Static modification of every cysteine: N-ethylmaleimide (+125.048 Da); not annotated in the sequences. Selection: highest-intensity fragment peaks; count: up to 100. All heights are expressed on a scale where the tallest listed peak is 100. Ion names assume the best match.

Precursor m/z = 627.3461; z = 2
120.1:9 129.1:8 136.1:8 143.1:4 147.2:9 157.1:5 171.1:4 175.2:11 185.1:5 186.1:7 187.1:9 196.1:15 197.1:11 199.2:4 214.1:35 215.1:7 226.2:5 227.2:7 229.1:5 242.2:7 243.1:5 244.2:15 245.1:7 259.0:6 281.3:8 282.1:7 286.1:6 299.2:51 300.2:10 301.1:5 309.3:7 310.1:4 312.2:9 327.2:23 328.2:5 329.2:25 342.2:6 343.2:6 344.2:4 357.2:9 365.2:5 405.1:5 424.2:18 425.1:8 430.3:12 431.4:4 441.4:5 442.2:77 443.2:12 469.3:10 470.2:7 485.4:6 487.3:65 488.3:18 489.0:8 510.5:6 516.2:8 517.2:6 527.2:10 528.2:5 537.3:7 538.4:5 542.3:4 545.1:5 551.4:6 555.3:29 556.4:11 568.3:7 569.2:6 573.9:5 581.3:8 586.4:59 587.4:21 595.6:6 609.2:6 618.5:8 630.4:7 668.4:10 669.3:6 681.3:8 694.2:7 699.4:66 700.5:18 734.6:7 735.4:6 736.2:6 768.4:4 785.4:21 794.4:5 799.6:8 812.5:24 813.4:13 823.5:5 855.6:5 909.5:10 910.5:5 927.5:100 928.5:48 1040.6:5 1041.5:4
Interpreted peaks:
y1 +R	175.2
y3 +PG	329.2
y4 +T	430.3
y5 +G	487.3
y6 +V	586.4
y7 +L	699.4
y8 +I	812.5
y9 +D	927.5
y10 +I	1040.6
b2 +(ac)-NG	214.1
b3 +I	327.2
b4 +D	442.2
b5 +I	555.3
b6 +L	668.4
y3-NH3	312.2
y5-H2O	469.3
y6-H2O	568.3
b2-H2O	196.1
b3-H2O	309.3
b4-H2O	424.2
b5-H2O	537.3
a1	129.1
a2	186.1
a3	299.2
y4 iso1	431.4
b4 iso1	443.2
y5 iso1	488.3
b5 iso1	556.4
y6 iso1	587.4
y7 iso1	700.5
y8 iso1	813.4
y9 iso1	928.5
y10 iso1	1041.5
Putative peptide: (ac)-NGIDILVGTPGR
Probability correct: 0.55
Precursor neutral mass: 1252.678 Da

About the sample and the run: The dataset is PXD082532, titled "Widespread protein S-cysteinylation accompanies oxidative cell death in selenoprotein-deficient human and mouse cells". Species listed for the study: Homo sapiens and Mus musculus. The sample: extract: in-gel tryptic digest. Digestion was done with trypsin. Precursors were fragmented using HCD; instrument: Orbitrap Fusion Lumos. Low-resolution MS/MS; allow 0.5 m/z on fragment masses.